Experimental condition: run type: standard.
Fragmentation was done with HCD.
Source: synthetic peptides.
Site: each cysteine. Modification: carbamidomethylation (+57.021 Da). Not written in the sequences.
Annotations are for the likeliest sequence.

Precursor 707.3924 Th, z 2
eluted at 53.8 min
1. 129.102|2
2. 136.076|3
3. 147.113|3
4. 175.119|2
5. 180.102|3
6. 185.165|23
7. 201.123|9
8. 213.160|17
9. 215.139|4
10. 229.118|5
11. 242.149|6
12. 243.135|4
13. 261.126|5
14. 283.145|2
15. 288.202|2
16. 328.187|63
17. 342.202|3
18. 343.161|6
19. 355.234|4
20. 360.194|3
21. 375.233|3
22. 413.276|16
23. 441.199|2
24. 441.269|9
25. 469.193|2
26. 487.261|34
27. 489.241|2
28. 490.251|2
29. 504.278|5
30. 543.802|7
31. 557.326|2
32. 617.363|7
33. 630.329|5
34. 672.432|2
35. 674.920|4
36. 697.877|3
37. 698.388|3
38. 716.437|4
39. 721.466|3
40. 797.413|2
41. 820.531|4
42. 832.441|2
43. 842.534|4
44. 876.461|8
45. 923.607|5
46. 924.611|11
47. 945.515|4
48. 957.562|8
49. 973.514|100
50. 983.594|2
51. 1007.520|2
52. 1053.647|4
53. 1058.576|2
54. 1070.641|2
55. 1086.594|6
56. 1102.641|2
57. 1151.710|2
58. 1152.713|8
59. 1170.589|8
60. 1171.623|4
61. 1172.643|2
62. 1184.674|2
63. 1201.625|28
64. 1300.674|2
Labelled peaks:
175.12  y1
288.20  y2
375.23  y3
504.28  y4
617.36  y5
716.44  y6
876.46  y7
973.51  y8
487.26  y8(2+)
1086.59  y9
543.80  y9(2+)
1201.63  y10
213.16  b2
328.19  b3
441.27  b4
185.17  a2
413.28  a4
698.39  prec-18(2+)
201.12  SL internal
215.14  IE-28 internal
229.12  DL internal
243.14  IE internal
342.20  VIE internal
Proposed peptide: LVDLPCVIESLR, probability 99%
Molecular formula: C62H108N16O19S | Calculated monoisotopic mass: 1412.7697 Da | Mass error: +0.4 ppm | Explained intensity: 71% | Bonds covered: 10 of 11 | Order not fixed by the main ion series: L1-V2